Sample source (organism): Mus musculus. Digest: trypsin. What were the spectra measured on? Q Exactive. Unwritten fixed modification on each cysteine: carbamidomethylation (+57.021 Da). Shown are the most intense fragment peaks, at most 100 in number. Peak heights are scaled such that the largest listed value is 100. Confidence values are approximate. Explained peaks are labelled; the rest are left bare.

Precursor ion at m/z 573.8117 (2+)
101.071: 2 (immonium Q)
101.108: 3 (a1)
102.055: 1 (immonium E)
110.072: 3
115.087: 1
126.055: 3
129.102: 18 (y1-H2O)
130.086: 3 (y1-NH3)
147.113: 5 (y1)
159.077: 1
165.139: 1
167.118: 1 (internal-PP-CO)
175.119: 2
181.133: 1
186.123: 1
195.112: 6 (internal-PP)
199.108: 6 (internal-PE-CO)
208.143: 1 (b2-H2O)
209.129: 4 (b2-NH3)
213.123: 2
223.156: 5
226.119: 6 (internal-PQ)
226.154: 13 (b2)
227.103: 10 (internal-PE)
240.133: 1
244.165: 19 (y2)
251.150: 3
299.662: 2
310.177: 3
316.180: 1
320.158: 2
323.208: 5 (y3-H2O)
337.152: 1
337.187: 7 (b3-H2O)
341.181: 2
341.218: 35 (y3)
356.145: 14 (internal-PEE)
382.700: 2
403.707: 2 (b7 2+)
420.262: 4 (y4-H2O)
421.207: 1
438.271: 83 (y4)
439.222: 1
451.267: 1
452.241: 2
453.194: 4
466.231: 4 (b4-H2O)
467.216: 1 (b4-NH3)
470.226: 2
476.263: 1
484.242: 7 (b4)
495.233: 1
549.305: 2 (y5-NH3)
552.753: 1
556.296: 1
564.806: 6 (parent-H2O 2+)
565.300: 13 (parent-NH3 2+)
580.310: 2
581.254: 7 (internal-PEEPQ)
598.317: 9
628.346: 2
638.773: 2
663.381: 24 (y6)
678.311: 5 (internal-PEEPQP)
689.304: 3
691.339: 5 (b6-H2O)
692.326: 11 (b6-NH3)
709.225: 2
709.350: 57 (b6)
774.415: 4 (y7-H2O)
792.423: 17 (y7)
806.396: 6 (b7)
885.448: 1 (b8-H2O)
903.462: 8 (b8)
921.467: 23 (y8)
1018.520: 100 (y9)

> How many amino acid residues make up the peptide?
Residue count: 10.

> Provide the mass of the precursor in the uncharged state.
First m/z − 1.00728, then × 2: 1145.609 Da.

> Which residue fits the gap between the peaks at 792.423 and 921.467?
The gap is 129.044, which matches glutamate (E), residue mass 129.043.

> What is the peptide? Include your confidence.
KPEEPQPPPK (prob. 0.99)